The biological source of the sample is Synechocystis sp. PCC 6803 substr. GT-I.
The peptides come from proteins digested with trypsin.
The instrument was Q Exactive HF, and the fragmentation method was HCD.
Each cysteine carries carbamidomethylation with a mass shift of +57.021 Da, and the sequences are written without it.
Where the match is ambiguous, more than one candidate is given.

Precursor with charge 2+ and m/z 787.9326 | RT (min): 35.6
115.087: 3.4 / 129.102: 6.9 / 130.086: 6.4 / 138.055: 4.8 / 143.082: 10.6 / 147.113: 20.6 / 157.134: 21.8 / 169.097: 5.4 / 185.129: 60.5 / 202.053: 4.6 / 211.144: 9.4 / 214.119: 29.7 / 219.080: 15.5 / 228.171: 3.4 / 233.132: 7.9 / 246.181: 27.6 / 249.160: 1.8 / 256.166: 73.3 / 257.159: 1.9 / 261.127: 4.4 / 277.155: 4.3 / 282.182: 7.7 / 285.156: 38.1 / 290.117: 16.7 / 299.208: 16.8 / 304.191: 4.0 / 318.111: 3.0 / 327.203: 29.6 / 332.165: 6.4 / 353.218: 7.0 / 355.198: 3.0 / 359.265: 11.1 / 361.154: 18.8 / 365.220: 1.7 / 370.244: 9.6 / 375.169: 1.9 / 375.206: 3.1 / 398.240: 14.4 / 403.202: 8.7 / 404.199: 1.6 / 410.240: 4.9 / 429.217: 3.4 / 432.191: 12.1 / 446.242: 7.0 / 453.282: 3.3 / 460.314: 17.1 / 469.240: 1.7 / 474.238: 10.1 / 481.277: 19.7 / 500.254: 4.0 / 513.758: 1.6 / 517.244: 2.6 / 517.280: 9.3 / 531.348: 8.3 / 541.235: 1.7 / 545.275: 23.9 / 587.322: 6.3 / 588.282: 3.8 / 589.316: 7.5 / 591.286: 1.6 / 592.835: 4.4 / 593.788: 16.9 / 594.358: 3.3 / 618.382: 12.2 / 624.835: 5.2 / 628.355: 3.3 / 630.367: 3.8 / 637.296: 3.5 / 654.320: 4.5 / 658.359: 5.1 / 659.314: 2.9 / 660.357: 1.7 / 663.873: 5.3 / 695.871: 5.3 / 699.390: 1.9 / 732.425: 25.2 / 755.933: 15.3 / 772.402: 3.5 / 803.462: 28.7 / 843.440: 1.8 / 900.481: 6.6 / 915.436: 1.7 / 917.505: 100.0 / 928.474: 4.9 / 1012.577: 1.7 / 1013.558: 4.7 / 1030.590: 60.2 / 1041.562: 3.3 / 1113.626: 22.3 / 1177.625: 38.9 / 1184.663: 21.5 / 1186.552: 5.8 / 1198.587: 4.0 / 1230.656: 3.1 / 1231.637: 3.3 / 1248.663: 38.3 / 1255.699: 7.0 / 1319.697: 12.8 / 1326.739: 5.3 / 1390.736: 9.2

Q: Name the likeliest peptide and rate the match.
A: IAAAAM(ox)INANSATIVK
Certainty: 99%
Also possible: none in contention

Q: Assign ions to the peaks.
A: {"internal AA-CO": 115.087, "y1-H2O+": 129.102, "y1-NH3+": 130.086, "internal AA": 143.082, "y1+": 147.113, "a2+": 157.134, "b2+": 185.129, "internal AAA": 214.119, "internal AM(ox)": 219.080, "a3+": 228.171, "internal M(ox)I-CO": 233.132, "y2+": 246.181, "b3+": 256.166, "internal M(ox)I": 261.127, "internal AAAA": 285.156, "internal AAM(ox)": 290.117, "a4+": 299.208, "b4+": 327.203, "internal AM(ox)I": 332.165, "y3+": 359.265, "internal AAAM(ox)": 361.154, "a5+": 370.244, "internal M(ox)IN": 375.169, "b5+": 398.240, "internal AAM(ox)I": 403.202, "y4+": 460.314, "b6-CH4SO+": 481.277, "a6+": 517.280, "y5+": 531.348, "b6+": 545.275, "y11++": 589.316, "y12-CH4SO++": 592.835, "b7-CH4SO+": 594.358, "y6+": 618.382, "y12++": 624.835, "y13-CH4SO++": 628.355, "a7+": 630.367, "b7+": 658.359, "y13++": 660.357, "y14-CH4SO++": 663.873, "y14++": 695.871, "y7+": 732.425, "precursor-CH4SO++": 755.933, "b8+": 772.402, "y8+": 803.462, "b9+": 843.440, "y9-NH3+": 900.481, "y9+": 917.505, "y10-H2O+": 1012.577, "y10-NH3+": 1013.558, "y10+": 1030.590, "y11-CH4SO+": 1113.626, "y11+": 1177.625, "y12-CH4SO+": 1184.663, "b13-H2O+": 1198.587, "y12-H2O+": 1230.656, "y12-NH3+": 1231.637, "y12+": 1248.663, "y13-CH4SO+": 1255.699, "y13+": 1319.697, "y14-CH4SO+": 1326.739, "y14+": 1390.736}

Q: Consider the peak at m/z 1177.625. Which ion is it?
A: That peak, m/z 1177.625, is y11+: the last 11 residues (MINANSATIVK), charge 1+.

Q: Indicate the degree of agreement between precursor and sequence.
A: m/z calculated: 787.9322. Resulting error: +0.6 ppm.

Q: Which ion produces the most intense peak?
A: The ion y9+ accounts for m/z 917.505: the last 9 residues (NANSATIVK), charge 1+.

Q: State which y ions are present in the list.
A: y1, y2, y3, y4, y5, y6, y7, y8, y9, y10, y11, y12, y13 and y14.